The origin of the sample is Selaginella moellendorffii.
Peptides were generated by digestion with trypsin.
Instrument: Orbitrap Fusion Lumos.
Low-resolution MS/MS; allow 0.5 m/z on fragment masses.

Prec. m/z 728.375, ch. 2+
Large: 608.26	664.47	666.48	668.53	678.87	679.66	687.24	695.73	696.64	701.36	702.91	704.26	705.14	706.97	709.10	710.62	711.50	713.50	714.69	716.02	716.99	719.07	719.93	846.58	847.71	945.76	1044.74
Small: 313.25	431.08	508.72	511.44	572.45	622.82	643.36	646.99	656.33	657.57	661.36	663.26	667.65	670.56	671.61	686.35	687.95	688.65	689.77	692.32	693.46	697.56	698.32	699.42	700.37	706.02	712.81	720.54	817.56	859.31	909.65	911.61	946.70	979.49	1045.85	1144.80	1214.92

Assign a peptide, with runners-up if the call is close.
LQAVVVNGSM[+15.9949]EHR (confidence 0.90)

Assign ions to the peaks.
b3 at 313.25, b5 at 511.44, y10^2 at 572.45, y11^2 at 608.26, y12-H2O^2 at 663.26, precursor-H2O^2 at 719.07, y7 at 846.58, y7 13C at 847.71, y8 at 945.76, y8 13C at 946.70, y9 at 1044.74, y9 13C at 1045.85, b11 at 1144.80, y11 at 1214.92

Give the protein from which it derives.
cysteine desulfurase (SELMODRAFT_105841, D8S0K7), residues 289 to 301; it is shared, with other genes numbering 1.